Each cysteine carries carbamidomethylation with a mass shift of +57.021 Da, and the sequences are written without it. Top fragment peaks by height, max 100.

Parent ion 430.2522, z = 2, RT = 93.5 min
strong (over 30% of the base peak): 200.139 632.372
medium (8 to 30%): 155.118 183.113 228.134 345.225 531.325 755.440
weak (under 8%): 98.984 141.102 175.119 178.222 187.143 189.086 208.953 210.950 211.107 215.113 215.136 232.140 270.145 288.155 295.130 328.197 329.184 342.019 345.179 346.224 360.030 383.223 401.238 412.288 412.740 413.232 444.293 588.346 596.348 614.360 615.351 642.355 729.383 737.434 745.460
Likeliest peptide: NLDLTKR, probability 50%; or NISKEIR, probability 10%
Neutral mass: 858.490 Da
Ion assignments for the first candidate: 175.119 = y1+ | 200.139 = a2+ | 211.107 = b2-NH3+ | 228.134 = b2+ | 614.360 = y5-H2O+ | 615.351 = y5-NH3+ | 632.372 = y5+ | 745.460 = y6+

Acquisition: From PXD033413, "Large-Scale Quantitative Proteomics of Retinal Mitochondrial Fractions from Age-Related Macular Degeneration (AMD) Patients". organism=Homo sapiens. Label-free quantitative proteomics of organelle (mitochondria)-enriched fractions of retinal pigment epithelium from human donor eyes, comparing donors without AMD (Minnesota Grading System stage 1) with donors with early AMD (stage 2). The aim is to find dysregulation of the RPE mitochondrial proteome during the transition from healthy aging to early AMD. The sample: material: retinal pigment epithelium, organelle-enriched fraction; clinical group: early AMD (Minnesota Grading System stage 2). Proteins were subjected to digestion with trypsin. MS used: Orbitrap Fusion Lumos.